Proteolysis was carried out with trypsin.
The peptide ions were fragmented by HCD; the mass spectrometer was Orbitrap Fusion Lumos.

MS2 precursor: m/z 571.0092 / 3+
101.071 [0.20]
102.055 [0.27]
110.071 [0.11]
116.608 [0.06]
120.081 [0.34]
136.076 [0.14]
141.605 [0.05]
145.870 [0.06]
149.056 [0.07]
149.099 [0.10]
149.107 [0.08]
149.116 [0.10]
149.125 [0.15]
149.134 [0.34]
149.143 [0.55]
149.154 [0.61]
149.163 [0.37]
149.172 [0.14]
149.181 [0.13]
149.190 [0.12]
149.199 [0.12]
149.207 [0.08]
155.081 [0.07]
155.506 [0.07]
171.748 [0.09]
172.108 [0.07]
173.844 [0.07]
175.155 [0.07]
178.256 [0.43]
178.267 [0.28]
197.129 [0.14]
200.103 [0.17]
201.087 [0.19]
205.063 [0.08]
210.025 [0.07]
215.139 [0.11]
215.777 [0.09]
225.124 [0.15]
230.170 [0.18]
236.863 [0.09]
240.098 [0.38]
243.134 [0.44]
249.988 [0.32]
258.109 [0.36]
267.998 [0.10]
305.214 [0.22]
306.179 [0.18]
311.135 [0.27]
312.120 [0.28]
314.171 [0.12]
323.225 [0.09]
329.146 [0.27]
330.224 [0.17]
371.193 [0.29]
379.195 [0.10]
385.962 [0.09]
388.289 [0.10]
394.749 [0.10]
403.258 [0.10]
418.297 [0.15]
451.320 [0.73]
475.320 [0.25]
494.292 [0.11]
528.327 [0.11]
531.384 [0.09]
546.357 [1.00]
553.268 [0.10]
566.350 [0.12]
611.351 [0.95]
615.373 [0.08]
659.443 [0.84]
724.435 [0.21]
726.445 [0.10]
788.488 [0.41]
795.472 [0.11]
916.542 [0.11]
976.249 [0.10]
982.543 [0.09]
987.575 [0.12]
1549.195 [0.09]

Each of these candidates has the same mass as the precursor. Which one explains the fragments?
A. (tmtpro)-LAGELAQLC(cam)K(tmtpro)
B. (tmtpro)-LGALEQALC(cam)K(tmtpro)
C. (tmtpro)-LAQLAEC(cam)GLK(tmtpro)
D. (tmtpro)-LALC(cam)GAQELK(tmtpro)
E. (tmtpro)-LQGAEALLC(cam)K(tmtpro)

Result: B, (tmtpro)-LGALEQALC(cam)K(tmtpro). How many b and y ions match? 8 for A, 12 for B, 2 for C, 2 for D and 7 for E.

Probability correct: 0.99
Peak annotations: b(3) 546.357, y(2) 611.351, b(4) 659.443, y(1) 451.320, b(5) 788.488, int. LEQ 371.193, int. EQA 329.146, int. EQA-H2O 311.135, immonium E 102.055, b(2) 475.320, cleaved tag 305.214, y(3) 724.435, immonium Q 101.071, y(2)^2 306.179, b(1) 418.297, int. ALE 314.171, b(7) 987.575, y(4) 795.472, b(6) 916.542